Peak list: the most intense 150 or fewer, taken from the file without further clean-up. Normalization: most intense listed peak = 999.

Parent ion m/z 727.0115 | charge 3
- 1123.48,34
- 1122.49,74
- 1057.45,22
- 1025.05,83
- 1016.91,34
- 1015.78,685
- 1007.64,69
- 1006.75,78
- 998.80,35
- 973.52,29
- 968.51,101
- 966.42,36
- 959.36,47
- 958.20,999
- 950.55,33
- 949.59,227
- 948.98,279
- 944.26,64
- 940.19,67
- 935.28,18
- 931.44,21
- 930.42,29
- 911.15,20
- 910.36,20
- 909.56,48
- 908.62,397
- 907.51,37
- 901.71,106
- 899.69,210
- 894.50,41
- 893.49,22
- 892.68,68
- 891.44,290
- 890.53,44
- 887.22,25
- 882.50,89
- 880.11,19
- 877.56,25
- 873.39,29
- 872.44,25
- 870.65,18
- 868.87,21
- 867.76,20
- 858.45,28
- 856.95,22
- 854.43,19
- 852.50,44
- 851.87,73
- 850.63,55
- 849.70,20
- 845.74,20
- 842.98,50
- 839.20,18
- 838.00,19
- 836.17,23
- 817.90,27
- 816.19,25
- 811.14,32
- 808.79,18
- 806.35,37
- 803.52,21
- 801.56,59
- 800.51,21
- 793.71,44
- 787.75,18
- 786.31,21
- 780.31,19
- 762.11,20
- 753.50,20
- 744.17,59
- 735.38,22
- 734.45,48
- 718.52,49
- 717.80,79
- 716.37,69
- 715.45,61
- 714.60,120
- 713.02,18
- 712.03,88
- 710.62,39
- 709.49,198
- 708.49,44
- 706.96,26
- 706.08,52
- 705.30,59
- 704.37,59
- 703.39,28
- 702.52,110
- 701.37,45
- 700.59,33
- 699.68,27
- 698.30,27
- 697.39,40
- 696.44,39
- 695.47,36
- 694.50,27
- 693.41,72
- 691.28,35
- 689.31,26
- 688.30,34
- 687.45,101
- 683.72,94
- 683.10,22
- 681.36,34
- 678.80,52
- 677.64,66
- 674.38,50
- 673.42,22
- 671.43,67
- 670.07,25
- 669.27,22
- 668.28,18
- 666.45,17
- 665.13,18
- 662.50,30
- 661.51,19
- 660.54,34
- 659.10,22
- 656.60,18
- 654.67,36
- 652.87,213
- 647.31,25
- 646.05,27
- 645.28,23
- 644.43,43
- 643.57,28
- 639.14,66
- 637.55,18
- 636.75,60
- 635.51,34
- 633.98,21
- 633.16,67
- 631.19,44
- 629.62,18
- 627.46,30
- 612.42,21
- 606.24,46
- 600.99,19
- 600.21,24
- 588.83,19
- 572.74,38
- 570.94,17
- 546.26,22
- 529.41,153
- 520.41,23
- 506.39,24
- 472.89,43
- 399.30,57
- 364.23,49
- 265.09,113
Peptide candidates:
1. GQSRDAEEAISQTIDTIVDM: 99%
PTMs: none | Mass error: +0.7 ppm | Intensity explained: 36% | Cleavages seen: 8 of 19 | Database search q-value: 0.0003 | Protein's organism: Homo sapiens | Precursor neutral mass: 2178.013 Da | Residues the ladder does not order: G1-E8, A9-I10, S11-Q12, D15-I17
Ions assigned: [(265.09, "y2"), (364.23, "y3"), (693.41, "y6"), (806.35, "y7"), (907.51, "y8"), (1122.49, "y10"), (873.39, "b8"), (1057.45, "b10"), (529.41, "b10 2+"), (687.45, "b13 2+"), (908.62, "b17 2+"), (958.20, "b18 2+"), (1015.78, "b19 2+"), (899.69, "b17-H2O 2+"), (948.98, "b18-H2O 2+"), (694.50, "y6 isotope"), (1123.48, "y10 isotope")]

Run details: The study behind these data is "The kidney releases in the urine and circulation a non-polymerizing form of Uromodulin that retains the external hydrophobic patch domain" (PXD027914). Source species: Homo sapiens. Enzyme used for proteolysis: chymotrypsin. How were the ions fragmented? By CID. Fragment tolerance: 0.5 m/z.